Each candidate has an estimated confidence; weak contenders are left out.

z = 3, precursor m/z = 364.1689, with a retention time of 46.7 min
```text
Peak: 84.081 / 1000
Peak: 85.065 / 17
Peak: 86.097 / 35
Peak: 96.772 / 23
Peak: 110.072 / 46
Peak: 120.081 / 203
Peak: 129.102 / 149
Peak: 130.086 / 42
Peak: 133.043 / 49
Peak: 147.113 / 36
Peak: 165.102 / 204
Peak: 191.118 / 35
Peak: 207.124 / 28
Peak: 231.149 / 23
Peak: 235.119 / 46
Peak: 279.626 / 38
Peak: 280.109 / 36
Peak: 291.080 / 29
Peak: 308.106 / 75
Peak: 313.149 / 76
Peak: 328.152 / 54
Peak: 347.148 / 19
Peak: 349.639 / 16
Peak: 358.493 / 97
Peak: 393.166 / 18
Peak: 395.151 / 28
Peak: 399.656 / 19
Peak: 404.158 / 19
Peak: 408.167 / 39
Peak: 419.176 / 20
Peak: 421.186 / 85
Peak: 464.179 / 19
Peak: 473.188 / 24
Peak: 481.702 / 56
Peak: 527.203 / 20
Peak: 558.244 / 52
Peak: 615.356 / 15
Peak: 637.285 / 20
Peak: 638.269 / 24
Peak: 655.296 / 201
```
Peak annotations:
84.081 Imm-K-17
110.072 Imm-H
120.081 Imm-F
129.102 y1-18
130.086 y1-17
133.043 Imm-C(cam)
147.113 y1
279.626 y4^2+
328.152 y5^2+
358.493 precursor-17^3+
395.151 internal-C[Carbamidomethyl]PH
399.656 y6-17^2+
404.158 y3-17
408.167 y6^2+
419.176 b3-17
421.186 y3
464.179 b7-17^2+
473.188 y7-17^2+
481.702 y7^2+
558.244 y4
638.269 y5-17
655.296 y5
First choice: KFC[Carbamidomethyl]PHC[Carbamidomethyl]NK (99%)
Elemental formula: C46H71N15O12S2
Precursor mass error: +0.1 ppm
Backbone bonds with an ion: 6 of 7
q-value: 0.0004

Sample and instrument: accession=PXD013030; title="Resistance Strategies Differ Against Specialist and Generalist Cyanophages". Sample conditions: organism: Synechococcus; treatment: cyanophage infection. Peptides were generated by digestion with trypsin. Fragmentation: HCD; instrument: Q Exactive.